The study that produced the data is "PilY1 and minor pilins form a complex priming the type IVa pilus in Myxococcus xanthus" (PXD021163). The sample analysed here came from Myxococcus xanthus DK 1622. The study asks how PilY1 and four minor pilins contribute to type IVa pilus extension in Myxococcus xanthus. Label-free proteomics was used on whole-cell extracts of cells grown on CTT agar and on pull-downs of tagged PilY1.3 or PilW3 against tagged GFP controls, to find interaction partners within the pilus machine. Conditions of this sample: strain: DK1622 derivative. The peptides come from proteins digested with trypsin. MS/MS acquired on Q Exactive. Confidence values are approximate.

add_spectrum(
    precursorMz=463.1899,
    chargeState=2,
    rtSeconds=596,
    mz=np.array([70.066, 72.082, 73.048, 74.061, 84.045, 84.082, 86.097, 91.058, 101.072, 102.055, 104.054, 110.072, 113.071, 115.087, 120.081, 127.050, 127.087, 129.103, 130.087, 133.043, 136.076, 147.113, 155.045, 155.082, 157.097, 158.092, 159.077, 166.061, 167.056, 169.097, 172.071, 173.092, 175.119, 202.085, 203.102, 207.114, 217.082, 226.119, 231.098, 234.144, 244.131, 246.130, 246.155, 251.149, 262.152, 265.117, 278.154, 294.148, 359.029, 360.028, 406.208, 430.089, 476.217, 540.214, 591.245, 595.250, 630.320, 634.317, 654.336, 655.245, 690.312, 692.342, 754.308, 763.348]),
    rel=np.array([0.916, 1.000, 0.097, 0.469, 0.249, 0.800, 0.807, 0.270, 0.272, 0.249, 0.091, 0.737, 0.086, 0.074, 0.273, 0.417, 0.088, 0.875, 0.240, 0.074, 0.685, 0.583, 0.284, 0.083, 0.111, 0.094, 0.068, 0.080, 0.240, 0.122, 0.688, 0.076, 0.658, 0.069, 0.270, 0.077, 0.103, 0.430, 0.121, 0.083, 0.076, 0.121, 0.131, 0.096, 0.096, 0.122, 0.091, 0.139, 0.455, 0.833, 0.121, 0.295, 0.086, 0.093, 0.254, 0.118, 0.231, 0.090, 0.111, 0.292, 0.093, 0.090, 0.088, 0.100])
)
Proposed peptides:
  GNVDMDM(ox)K | favoured, 80%
  GNVDM(ox)DMK | outside chance, 15%
Protein match: Bactofilin BacO (bacO, Q1D3H1) | Protein positions: 117-124 | Taxon: Myxococcus xanthus | Neutral mass: 924.365 Da
Fragment ions (best match):
72.082 V immonium
84.082 K-NH3 immonium
104.054 M immonium
129.103 y1-H2O
130.087 y1-NH3
147.113 y1
155.045 b2-NH3
172.071 b2
294.148 y2
476.217 y4-CH4SO
540.214 y4
591.245 y5-CH4SO
655.245 y5
690.312 y6-CH4SO
754.308 y6